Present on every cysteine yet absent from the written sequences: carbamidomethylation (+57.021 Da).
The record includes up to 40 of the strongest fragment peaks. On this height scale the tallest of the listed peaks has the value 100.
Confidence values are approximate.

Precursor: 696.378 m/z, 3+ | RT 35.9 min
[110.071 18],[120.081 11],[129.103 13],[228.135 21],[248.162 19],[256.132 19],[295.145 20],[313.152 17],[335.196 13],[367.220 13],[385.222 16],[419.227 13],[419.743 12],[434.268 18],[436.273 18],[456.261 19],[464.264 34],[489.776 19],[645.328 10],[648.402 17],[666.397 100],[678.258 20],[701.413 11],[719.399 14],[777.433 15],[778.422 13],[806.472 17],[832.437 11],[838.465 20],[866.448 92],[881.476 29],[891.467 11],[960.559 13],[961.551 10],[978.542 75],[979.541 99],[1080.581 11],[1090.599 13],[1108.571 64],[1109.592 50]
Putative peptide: VQVHPTGFIEPSQPLAHTK as its M+1 isotope
ID confidence: high
Calculated mass: 2085.1007 Da
Intensity explained: 66%
Precursor neutral mass: 2086.112 Da (M+1 peak)
Order taken from the database: V1-Q2, V3-H4, P5-F8, P11-Q13, P14-L15, T18-K19
Annotation:
110.071: immonium H
120.081: immonium F
129.103: y1-H2O
228.135: b2
248.162: y2
256.132: int PTG
313.152: int PSQ
385.222: y3
456.261: y4
464.264: b4
489.776: y9++
645.328: int PTGFIE
666.397: y6
777.433: y7-NH3
838.465: a8
866.448: b8
978.542: y9
979.541: b9
1108.571: b10

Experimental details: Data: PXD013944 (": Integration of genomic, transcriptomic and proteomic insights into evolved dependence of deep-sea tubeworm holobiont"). Recorded for this sample: organism: Paraescarpia echinospica with endosymbiont; material: trophosome; setting: deep-sea cold seep. Proteins were digested with trypsin. Data were collected on LTQ Orbitrap.